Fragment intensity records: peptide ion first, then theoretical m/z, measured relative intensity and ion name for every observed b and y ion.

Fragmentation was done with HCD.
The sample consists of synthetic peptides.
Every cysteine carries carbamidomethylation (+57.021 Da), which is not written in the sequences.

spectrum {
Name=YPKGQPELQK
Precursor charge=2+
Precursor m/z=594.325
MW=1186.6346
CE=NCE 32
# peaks
MZ 147.113 INT 180 [y1]
MZ 261.123 INT 140 [b2]
MZ 275.171 INT 110 [y2]
MZ 388.255 INT 120 [y3]
MZ 389.218 INT 100 [b3]
MZ 400.701 INT 50 [b7^2]
MZ 446.240 INT 40 [b4]
MZ 457.243 INT 50 [b8^2]
MZ 464.267 INT 509 [y8^2]
MZ 512.793 INT 999 [y9^2]
MZ 517.298 INT 20 [y4]
MZ 521.272 INT 30 [b9^2]
MZ 574.298 INT 160 [b5]
MZ 614.351 INT 400 [y5]
MZ 742.409 INT 20 [y6]
MZ 799.431 INT 480 [y7]
MZ 913.478 INT 120 [b8]
MZ 927.526 INT 290 [y8]
MZ 1024.579 INT 70 [y9]
MZ 1041.536 INT 80 [b9]
}

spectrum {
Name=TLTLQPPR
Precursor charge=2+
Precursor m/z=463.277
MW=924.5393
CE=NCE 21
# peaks
MZ 175.119 INT 20 [y1]
MZ 215.139 INT 559 [b2]
MZ 272.172 INT 10 [y2]
MZ 316.187 INT 160 [b3]
MZ 356.211 INT 120 [y6^2]
MZ 369.224 INT 519 [y3]
MZ 412.753 INT 30 [y7^2]
MZ 429.271 INT 40 [b4]
MZ 497.283 INT 240 [y4]
MZ 557.329 INT 80 [b5]
MZ 610.367 INT 190 [y5]
MZ 711.415 INT 999 [y6]
}

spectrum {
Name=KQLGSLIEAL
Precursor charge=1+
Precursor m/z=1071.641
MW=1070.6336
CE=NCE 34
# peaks
MZ 132.102 INT 30 [y1]
MZ 203.139 INT 30 [y2]
MZ 257.161 INT 210 [b2]
MZ 332.182 INT 40 [y3]
MZ 370.245 INT 470 [b3]
MZ 427.266 INT 190 [b4]
MZ 445.266 INT 50 [y4]
MZ 514.298 INT 420 [b5]
MZ 627.382 INT 999 [b6]
MZ 645.382 INT 20 [y6]
MZ 702.403 INT 20 [y7]
MZ 740.466 INT 859 [b7]
MZ 815.487 INT 80 [y8]
MZ 869.509 INT 529 [b8]
MZ 940.546 INT 430 [b9]
MZ 943.546 INT 40 [y9]
}

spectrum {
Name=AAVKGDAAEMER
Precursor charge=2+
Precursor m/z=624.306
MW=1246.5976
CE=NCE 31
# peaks
MZ 143.081 INT 105 [b2]
MZ 175.119 INT 131 [y1]
MZ 242.150 INT 53 [b3]
MZ 435.202 INT 79 [y3]
MZ 503.735 INT 631 [y9^2]
MZ 542.293 INT 26 [b6]
MZ 553.269 INT 263 [y10^2]
MZ 564.245 INT 53 [y4]
MZ 588.788 INT 79 [y11^2]
MZ 635.282 INT 53 [y5]
MZ 706.319 INT 184 [y6]
MZ 821.346 INT 105 [y7]
MZ 878.367 INT 999 [y8]
MZ 1006.462 INT 342 [y9]
MZ 1073.493 INT 26 [b11]
MZ 1105.531 INT 26 [y10]
}

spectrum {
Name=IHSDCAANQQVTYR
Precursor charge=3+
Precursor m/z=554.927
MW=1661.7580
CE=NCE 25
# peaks
MZ 175.119 INT 120 [y1]
MZ 251.150 INT 150 [b2]
MZ 269.653 INT 20 [y4^2]
MZ 307.124 INT 60 [b5^2]
MZ 333.682 INT 20 [y5^2]
MZ 338.182 INT 190 [y2]
MZ 342.642 INT 190 [b6^2]
MZ 378.161 INT 180 [b7^2]
MZ 397.711 INT 80 [y6^2]
MZ 435.182 INT 170 [b8^2]
MZ 439.230 INT 839 [y3]
MZ 453.209 INT 50 [b4]
MZ 454.733 INT 100 [y7^2]
MZ 499.211 INT 380 [b9^2]
MZ 538.298 INT 999 [y4]
MZ 563.241 INT 170 [b10^2]
MZ 612.775 INT 60 [b11^2]
MZ 613.240 INT 220 [b5]
MZ 666.357 INT 689 [y5]
MZ 684.277 INT 749 [b6]
MZ 755.314 INT 549 [b7]
MZ 794.416 INT 260 [y6]
MZ 869.357 INT 220 [b8]
MZ 908.458 INT 260 [y7]
MZ 979.496 INT 40 [y8]
MZ 997.416 INT 90 [b9]
MZ 1125.474 INT 30 [b10]
}

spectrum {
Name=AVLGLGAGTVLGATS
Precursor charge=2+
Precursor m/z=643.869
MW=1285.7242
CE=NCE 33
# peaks
MZ 106.050 INT 140 [y1]
MZ 171.113 INT 749 [b2]
MZ 207.098 INT 999 [y2]
MZ 278.135 INT 30 [y3]
MZ 284.197 INT 280 [b3]
MZ 341.218 INT 440 [b4]
MZ 448.240 INT 120 [y5]
MZ 454.302 INT 140 [b5]
MZ 511.324 INT 100 [b6]
MZ 582.361 INT 120 [b7]
MZ 639.382 INT 50 [b8]
MZ 740.430 INT 160 [b9]
MZ 839.499 INT 170 [b10]
MZ 952.583 INT 30 [b11]
MZ 1009.604 INT 90 [b12]
}

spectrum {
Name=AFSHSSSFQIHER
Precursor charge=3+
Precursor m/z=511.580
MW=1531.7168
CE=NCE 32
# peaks
MZ 175.119 INT 210 [y1]
MZ 219.113 INT 190 [b2]
MZ 221.114 INT 280 [y3^2]
MZ 277.656 INT 100 [y4^2]
MZ 304.162 INT 270 [y2]
MZ 306.145 INT 40 [b3]
MZ 341.685 INT 40 [y5^2]
MZ 415.219 INT 140 [y6^2]
MZ 426.188 INT 20 [b8^2]
MZ 441.220 INT 999 [y3]
MZ 443.204 INT 60 [b4]
MZ 458.735 INT 60 [y7^2]
MZ 490.217 INT 20 [b9^2]
MZ 502.251 INT 150 [y8^2]
MZ 530.236 INT 60 [b5]
MZ 545.767 INT 300 [y9^2]
MZ 554.305 INT 779 [y4]
MZ 614.297 INT 230 [y10^2]
MZ 617.268 INT 60 [b6]
MZ 657.813 INT 270 [y11^2]
MZ 682.363 INT 350 [y5]
MZ 704.300 INT 180 [b7]
MZ 731.347 INT 60 [y12^2]
MZ 829.432 INT 110 [y6]
MZ 851.368 INT 120 [b8]
MZ 916.464 INT 130 [y7]
MZ 979.427 INT 170 [b9]
MZ 1003.496 INT 180 [y8]
MZ 1090.528 INT 310 [y9]
MZ 1092.511 INT 50 [b10]
}

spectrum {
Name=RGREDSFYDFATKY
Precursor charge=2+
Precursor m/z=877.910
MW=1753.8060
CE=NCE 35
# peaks
MZ 182.081 INT 30 [y1]
MZ 310.176 INT 220 [y2]
MZ 370.231 INT 70 [b3]
MZ 411.224 INT 60 [y3]
MZ 424.704 INT 20 [b7^2]
MZ 482.261 INT 40 [y4]
MZ 499.274 INT 20 [b4]
MZ 506.236 INT 60 [b8^2]
MZ 527.748 INT 60 [y8^2]
MZ 563.749 INT 999 [b9^2]
MZ 614.300 INT 130 [b5]
MZ 628.777 INT 20 [y10^2]
MZ 629.329 INT 110 [y5]
MZ 637.283 INT 130 [b10^2]
MZ 672.802 INT 130 [b11^2]
MZ 701.333 INT 60 [b6]
MZ 723.326 INT 60 [b12^2]
MZ 744.356 INT 20 [y6]
MZ 787.373 INT 420 [b13^2]
MZ 848.401 INT 20 [b7]
MZ 1011.464 INT 30 [b8]
MZ 1126.491 INT 80 [b9]
MZ 1141.520 INT 40 [y9]
MZ 1256.547 INT 40 [y10]
MZ 1344.597 INT 20 [b11]
MZ 1385.590 INT 20 [y11]
}

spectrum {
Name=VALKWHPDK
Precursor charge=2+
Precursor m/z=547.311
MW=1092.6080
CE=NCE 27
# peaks
MZ 147.113 INT 220 [y1]
MZ 171.113 INT 390 [b2]
MZ 262.140 INT 90 [y2]
MZ 284.197 INT 110 [b3]
MZ 359.193 INT 999 [y3]
MZ 368.219 INT 10 [b6^2]
MZ 405.716 INT 120 [y6^2]
MZ 412.292 INT 80 [b4]
MZ 462.259 INT 769 [y7^2]
MZ 474.259 INT 380 [b8^2]
MZ 496.251 INT 180 [y4]
MZ 497.777 INT 639 [y8^2]
MZ 598.371 INT 100 [b5]
MZ 682.331 INT 529 [y5]
MZ 735.430 INT 589 [b6]
MZ 810.426 INT 370 [y6]
MZ 832.483 INT 20 [b7]
MZ 923.510 INT 310 [y7]
MZ 947.510 INT 110 [b8]
MZ 994.547 INT 80 [y8]
}

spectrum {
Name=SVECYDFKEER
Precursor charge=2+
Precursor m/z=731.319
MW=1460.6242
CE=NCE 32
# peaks
MZ 175.119 INT 320 [y1]
MZ 187.108 INT 849 [b2]
MZ 304.162 INT 539 [y2]
MZ 316.150 INT 270 [b3]
MZ 354.687 INT 70 [y5^2]
MZ 412.201 INT 30 [y6^2]
MZ 433.204 INT 350 [y3]
MZ 476.181 INT 110 [b4]
MZ 493.733 INT 90 [y7^2]
MZ 561.299 INT 360 [y4]
MZ 573.748 INT 609 [y8^2]
MZ 638.269 INT 959 [y9^2]
MZ 639.244 INT 40 [b5]
MZ 687.803 INT 160 [y10^2]
MZ 708.367 INT 789 [y5]
MZ 754.271 INT 40 [b6]
MZ 823.394 INT 809 [y6]
MZ 986.458 INT 909 [y7]
MZ 1146.488 INT 839 [y8]
MZ 1158.477 INT 80 [b9]
MZ 1275.531 INT 999 [y9]
MZ 1287.520 INT 30 [b10]
}

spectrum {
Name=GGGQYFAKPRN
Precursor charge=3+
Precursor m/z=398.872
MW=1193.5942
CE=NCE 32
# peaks
MZ 115.050 INT 440 [b2]
MZ 133.061 INT 30 [y1]
MZ 172.072 INT 60 [b3]
MZ 289.162 INT 30 [y2]
MZ 293.177 INT 90 [y5^2]
MZ 366.711 INT 390 [y6^2]
MZ 386.215 INT 999 [y3]
MZ 448.243 INT 390 [y7^2]
MZ 512.272 INT 30 [y8^2]
MZ 514.310 INT 380 [y4]
MZ 540.783 INT 120 [y9^2]
MZ 585.347 INT 909 [y5]
MZ 732.415 INT 509 [y6]
MZ 895.478 INT 320 [y7]
}

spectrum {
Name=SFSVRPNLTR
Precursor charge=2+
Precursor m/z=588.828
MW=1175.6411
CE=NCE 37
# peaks
MZ 175.119 INT 829 [y1]
MZ 235.108 INT 470 [b2]
MZ 276.167 INT 80 [y2]
MZ 300.677 INT 40 [y5^2]
MZ 322.140 INT 240 [b3]
MZ 378.727 INT 30 [y6^2]
MZ 389.251 INT 40 [y3]
MZ 428.262 INT 80 [y7^2]
MZ 451.248 INT 20 [b8^2]
MZ 471.778 INT 70 [y8^2]
MZ 501.772 INT 10 [b9^2]
MZ 503.294 INT 40 [y4]
MZ 545.312 INT 50 [y9^2]
MZ 577.309 INT 220 [b5]
MZ 600.346 INT 999 [y5]
MZ 788.405 INT 170 [b7]
MZ 901.489 INT 110 [b8]
MZ 942.548 INT 10 [y8]
MZ 1002.537 INT 150 [b9]
}

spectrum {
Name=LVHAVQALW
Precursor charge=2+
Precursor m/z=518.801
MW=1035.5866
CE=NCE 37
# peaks
MZ 205.097 INT 999 [y1]
MZ 260.666 INT 10 [b5^2]
MZ 318.181 INT 140 [y2]
MZ 324.695 INT 60 [b6^2]
MZ 350.219 INT 719 [b3]
MZ 360.214 INT 20 [b7^2]
MZ 421.256 INT 889 [b4]
MZ 520.324 INT 539 [b5]
MZ 648.383 INT 519 [b6]
MZ 719.420 INT 639 [b7]
MZ 832.504 INT 40 [b8]
}

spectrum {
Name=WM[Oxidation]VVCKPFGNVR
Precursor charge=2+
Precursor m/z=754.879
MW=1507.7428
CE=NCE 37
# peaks
MZ 175.119 INT 190 [y1]
MZ 274.187 INT 30 [y2]
MZ 334.122 INT 450 [b2]
MZ 345.190 INT 30 [y6^2]
MZ 409.238 INT 30 [y7^2]
MZ 433.190 INT 190 [b3]
MZ 445.252 INT 60 [y4]
MZ 489.253 INT 30 [y8^2]
MZ 532.259 INT 20 [b4]
MZ 538.787 INT 40 [y9^2]
MZ 592.320 INT 50 [y5]
MZ 689.373 INT 999 [y6]
MZ 817.468 INT 230 [y7]
MZ 977.499 INT 609 [y8]
MZ 1076.567 INT 440 [y9]
MZ 1175.635 INT 360 [y10]
}